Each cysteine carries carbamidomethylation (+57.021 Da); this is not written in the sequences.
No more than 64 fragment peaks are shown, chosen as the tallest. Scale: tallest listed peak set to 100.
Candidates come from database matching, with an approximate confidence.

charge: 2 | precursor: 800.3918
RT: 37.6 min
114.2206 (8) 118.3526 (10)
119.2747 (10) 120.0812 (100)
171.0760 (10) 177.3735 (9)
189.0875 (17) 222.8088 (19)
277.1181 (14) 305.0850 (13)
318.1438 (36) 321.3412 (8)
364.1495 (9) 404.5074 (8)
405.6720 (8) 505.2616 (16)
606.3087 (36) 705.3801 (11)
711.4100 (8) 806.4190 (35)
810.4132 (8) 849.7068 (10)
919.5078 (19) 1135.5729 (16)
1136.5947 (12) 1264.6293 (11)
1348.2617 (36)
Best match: TSFESELTVTSEAAK
Confidence: near certain, 99%
Lower-ranked matches: none close
Elemental formula: C68H110N16O28; Calculated monoisotopic mass: 1598.7675 Da; Share of listed intensity explained: 67%; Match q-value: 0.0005; From protein: Uncharacterized protein (SMACR_03465, A0A8S8ZXP4); Position in protein: 1266-1280; Organism: Sordaria macrospora; Precursor neutral mass: 1598.769 Da; Order taken from the database: T1-S2, S5-E6, S11-K15
Peaks accounted for: 120.0812 = immonium F; 171.0760 = b2-H2O+; 189.0875 = b2+; 277.1181 = internal FE; 318.1438 = b3-H2O+; 364.1495 = internal SFE; 505.2616 = y5+; 606.3087 = y6+; 705.3801 = y7+; 806.4190 = y8+; 919.5078 = y9+; 1135.5729 = y11+; 1264.6293 = y12+

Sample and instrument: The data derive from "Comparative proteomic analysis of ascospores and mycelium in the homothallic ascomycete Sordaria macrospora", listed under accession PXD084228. The sample was taken from Sordaria macrospora. Conditions of this sample: genotype: wild type; medium: SWG medium. The digestion used trypsin. MS instrument: Q Exactive HF | fragmentation: HCD.